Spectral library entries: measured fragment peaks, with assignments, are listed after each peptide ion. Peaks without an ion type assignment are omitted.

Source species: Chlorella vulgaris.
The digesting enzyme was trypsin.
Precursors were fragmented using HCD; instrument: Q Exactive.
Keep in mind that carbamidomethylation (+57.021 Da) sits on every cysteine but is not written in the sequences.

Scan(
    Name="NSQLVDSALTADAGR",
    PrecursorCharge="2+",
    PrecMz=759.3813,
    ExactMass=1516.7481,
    mz=[101.0713, 129.0659, 155.0813, 173.0917, 174.0872, 175.1191, 184.0724, 197.1279, 202.0817, 215.1388, 216.0987, 242.1495, 303.1765, 312.1289, 313.1122, 330.1405, 418.2082, 443.2247, 590.2914, 703.3691, 774.4061, 861.4345, 976.4679, 1075.5378, 1188.6281],
    y=[69, 12, 13, 7, 8, 37, 9, 22, 12, 10, 9, 22, 51, 8, 12, 100, 7, 34, 21, 30, 23, 33, 88, 68, 44],
    ion=["immonium Q", "int. AG", "int. TA-H2O", "int. TA", "a2", "y1", "b2-H2O", "int. LT-H2O", "b2", "int. LT", "int. SQ", "int. QL", "y3", "b3-H2O", "b3-NH3", "b3", "y4", "b4", "y6", "y7", "y8", "y9", "y10", "y11", "y12"]
)
Certainty: 99%